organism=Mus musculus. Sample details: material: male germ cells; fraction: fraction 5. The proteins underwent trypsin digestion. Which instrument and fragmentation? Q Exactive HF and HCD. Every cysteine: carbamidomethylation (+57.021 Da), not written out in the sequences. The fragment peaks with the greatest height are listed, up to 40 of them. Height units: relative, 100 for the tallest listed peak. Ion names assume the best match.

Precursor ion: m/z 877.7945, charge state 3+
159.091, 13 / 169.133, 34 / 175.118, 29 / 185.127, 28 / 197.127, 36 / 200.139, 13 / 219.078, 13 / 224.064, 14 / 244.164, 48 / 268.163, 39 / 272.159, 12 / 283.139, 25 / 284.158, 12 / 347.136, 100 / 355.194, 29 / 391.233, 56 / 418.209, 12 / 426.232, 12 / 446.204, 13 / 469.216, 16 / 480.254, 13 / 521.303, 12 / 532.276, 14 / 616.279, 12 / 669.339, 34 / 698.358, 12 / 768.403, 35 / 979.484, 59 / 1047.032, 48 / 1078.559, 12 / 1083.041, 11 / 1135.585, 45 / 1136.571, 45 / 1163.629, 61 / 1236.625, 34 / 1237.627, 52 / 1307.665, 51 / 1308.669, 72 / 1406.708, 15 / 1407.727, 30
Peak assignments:
* 175.118 = y1 +R
* 532.276 = y4 +TQQ
* 669.339 = y5 +H
* 768.403 = y6 +V
* 1163.629 = y10
* 1047.032 = y21²⁺
* 185.127 = b2 +LA
* 272.159 = b3 +S
* 521.303 = b6-H2O
* 244.164 = a3
* 268.163 = internal PVA
* 284.158 = internal SPV
* 355.194 = internal ASPV
Leading candidate: LASPVAPGTLTTSGGSAPAQVVHTQQR, 0.90
PTMs: none
Molecular formula: C112H187N35O38
Monoisotopic mass: 2630.3776 Da
Matched intensity: 33%
Backbone bonds with an ion: 8 of 26
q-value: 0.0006
Measured neutral mass: 2630.362 Da
Probably co-isolated: M[Oxidation]AQVATGVGSNQITFGR, charge 2, m/z 876.93; its peaks: b2 219.078, b3 347.136, b4 446.204, y4 480.254, y9 979.484, y10 1078.559, y11 1135.585, y12 1236.625, y13 1307.665